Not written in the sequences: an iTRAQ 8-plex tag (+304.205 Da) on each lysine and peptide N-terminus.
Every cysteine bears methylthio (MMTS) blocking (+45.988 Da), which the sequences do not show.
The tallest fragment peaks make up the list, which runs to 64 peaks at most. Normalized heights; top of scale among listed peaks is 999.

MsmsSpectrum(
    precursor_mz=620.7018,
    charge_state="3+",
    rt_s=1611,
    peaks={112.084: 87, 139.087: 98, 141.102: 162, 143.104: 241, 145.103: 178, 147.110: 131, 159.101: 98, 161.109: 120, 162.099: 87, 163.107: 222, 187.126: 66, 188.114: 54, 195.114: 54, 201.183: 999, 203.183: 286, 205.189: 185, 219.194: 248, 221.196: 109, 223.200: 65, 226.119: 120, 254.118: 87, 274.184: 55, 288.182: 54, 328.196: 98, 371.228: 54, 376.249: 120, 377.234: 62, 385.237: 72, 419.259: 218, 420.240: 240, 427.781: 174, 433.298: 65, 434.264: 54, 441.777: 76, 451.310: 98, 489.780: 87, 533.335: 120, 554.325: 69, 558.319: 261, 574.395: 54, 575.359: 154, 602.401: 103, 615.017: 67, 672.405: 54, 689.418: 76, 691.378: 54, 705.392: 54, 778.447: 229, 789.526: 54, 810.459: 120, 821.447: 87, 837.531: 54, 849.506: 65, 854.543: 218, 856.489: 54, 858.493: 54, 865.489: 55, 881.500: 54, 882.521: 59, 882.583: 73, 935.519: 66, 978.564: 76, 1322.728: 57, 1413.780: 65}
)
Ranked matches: {"NRPPLPAGTNSK": "99%"}
PTMs: only the fixed ones
Theoretical neutral mass: 1859.0839 Da
Error: -0.2 ppm
Matched intensity: 23%
Cleavages seen: 10 of 11
Taxon: Homo sapiens
Precursor neutral mass: 1859.084 Da
Order taken from the database: T9-N10
Labelled peaks: 451.310 is y1 | 810.459 is y5 | 881.500 is y6 | 978.564 is y7 | 489.780 is y7²⁺ | 419.259 is b1 | 575.359 is b2 | 288.182 is b2²⁺ | 672.405 is b3 | 385.237 is b4²⁺ | 441.777 is b5²⁺ | 554.325 is b8²⁺ | 1322.728 is b10 | 705.392 is b11²⁺ | 558.319 is b2-NH3 | 328.196 is b3-NH3²⁺ | 615.017 is p-NH3³⁺ | 226.119 is internal-PAG

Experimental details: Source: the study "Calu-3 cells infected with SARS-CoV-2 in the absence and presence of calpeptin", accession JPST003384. Species sampled: Homo sapiens. Recorded for this sample: strain: Calu-3; material: cells. The protease here was trypsin. Measured on TripleTOF 5600.